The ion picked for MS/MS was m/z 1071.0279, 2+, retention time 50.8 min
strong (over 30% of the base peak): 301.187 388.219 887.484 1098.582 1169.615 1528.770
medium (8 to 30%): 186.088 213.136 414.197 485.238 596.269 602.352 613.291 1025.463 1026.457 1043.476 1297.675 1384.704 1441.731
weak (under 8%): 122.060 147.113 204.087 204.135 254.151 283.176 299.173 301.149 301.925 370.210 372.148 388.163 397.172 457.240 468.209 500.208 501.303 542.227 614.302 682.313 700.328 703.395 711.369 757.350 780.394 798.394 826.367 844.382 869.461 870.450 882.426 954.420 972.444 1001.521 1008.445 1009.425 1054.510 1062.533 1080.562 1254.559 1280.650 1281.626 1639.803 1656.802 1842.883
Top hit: ANIDAQSGSQAPNPSTTISPGK
Confidence: 99%
Chemical formula: C88H145N27O35
Calculated monoisotopic mass: 2140.0396 Da
Precursor error: +0.8 ppm
Intensity explained: 90%
Backbone bonds with an ion: 19 of 21
Precursor neutral mass: 2140.041 Da
Termini: one end was not made by the enzyme
Residues the ladder does not order: A1-N2, P14-S15
Fragment matches: 147.113 y1, 186.088 b2, 204.135 y2, 283.176 y3-H2O, 299.173 b3, 301.187 y3, 370.210 y4-H2O, 388.219 y4, 397.172 b4-NH3, 414.197 b4, 457.240 a5, 468.209 b5-NH3, 485.238 b5, 501.303 y5, 596.269 b6-NH3, 602.352 y6, 613.291 b6, 682.313 b7-H2O, 700.328 b7, 703.395 y7, 757.350 b8, 826.367 b9-H2O, 844.382 b9, 870.450 y9-NH3, 887.484 y9, 954.420 b10-H2O, 972.444 b10, 1001.521 y10, 1025.463 b11-H2O, 1026.457 b11-NH3, 1043.476 b11, 1080.562 y11-H2O, 1098.582 y11, 1169.615 y12, 1254.559 b13, 1280.650 y13-NH3, 1297.675 y13, 1384.704 y14, 1441.731 y15, 1528.770 y16, 1639.803 y17-NH3, 1656.802 y17, 1842.883 y19

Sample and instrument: Species of origin: Mus musculus. The enzyme used for digestion was trypsin. The peptide ions were fragmented by HCD; the mass spectrometer was Q Exactive HF.